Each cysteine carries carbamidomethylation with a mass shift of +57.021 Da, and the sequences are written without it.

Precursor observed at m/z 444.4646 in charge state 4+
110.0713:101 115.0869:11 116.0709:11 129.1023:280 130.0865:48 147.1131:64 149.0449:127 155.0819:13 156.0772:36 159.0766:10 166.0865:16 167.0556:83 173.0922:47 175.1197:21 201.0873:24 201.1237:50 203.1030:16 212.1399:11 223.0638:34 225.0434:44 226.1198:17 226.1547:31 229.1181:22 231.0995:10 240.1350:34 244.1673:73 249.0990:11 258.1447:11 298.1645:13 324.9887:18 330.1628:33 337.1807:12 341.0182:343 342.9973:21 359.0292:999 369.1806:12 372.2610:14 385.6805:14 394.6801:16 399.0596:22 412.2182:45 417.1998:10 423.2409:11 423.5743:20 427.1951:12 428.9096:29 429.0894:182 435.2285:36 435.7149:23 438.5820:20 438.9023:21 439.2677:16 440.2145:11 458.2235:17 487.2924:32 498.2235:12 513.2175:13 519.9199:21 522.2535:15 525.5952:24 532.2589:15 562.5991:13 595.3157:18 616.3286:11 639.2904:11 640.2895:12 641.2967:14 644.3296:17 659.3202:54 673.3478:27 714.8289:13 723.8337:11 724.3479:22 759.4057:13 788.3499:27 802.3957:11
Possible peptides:
1. AEKEEKEEEGEDKPK: strong, 90%
Explained intensity: 22%
Bonds covered: 10 of 14
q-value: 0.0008
Protein: Heat shock protein HSP 90-beta (hsp90ab1, O57521)
Location: 234-248
Species: Danio rerio
Measured neutral mass: 1773.829 Da
Stretches of unproven order: A1-E2, E5-E8
Peak identities: {"129.1023": "y1-H2O", "130.0865": "y1-NH3", "147.1131": "y1", "173.0922": "a2", "201.0873": "b2", "226.1547": "y2-H2O", "244.1673": "y2", "337.1807": "y6^2", "372.2610": "y3", "440.2145": "prec-NH3^4", "458.2235": "b4", "487.2924": "y4", "525.5952": "y13^3", "616.3286": "y5", "659.3202": "y11^2", "673.3478": "y6", "714.8289": "y12-H2O^2", "723.8337": "y12^2", "802.3957": "y7"}

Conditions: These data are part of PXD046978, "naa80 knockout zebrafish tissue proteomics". This sample is of Danio rerio origin. Zebrafish carrying CRISPR knockout alleles of naa80, the actin N-terminal acetyltransferase, were used to test whether Naa80 acetylates actins in vivo. Skeletal muscle, heart and gut from wild-type, heterozygous and homozygous (two allele) adult fish were analysed by shotgun proteomics to read actin N-terminal acetylation status. The sample: material: gut; genotype: wild type. Cleaved with trypsin. Acquisition details: instrument Orbitrap Exploris 480, fragmentation HCD.